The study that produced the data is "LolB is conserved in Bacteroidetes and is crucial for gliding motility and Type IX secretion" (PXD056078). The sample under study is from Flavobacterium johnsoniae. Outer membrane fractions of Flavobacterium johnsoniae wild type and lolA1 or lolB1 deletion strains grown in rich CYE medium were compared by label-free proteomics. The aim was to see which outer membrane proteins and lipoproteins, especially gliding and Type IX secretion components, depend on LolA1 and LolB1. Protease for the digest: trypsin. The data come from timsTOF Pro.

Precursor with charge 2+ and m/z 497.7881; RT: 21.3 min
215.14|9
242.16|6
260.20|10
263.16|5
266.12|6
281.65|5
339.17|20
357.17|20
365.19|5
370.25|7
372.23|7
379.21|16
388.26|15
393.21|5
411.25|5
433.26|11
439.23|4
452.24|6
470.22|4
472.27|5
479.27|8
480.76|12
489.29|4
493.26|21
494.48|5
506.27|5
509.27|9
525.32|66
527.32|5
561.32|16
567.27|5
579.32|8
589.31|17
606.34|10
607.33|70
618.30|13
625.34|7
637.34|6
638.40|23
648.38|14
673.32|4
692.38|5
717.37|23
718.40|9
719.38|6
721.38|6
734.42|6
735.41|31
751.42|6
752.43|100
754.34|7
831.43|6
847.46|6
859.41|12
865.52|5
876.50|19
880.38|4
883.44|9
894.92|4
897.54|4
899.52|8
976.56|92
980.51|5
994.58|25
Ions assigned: 215.14 a2 | 260.20 y2 | 263.16 y4^2 | 266.12 HQ internal | 339.17 b3-H2O | 357.17 b3 | 365.19 NLH internal | 379.21 LHQ internal | 388.26 y3 | 433.26 y7^2 | 452.24 b4-H2O | 525.32 y4 | 589.31 b5-H2O | 638.40 y5 | 717.37 b6-H2O | 735.41 y6-NH3 | 752.43 y6 | 831.43 b7-NH3 | 865.52 y7
First choice: ELNLHQIK (high)
Chemical formula: C44H75N13O13
Share of listed intensity explained: 44%
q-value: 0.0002
Measured neutral mass: 993.562 Da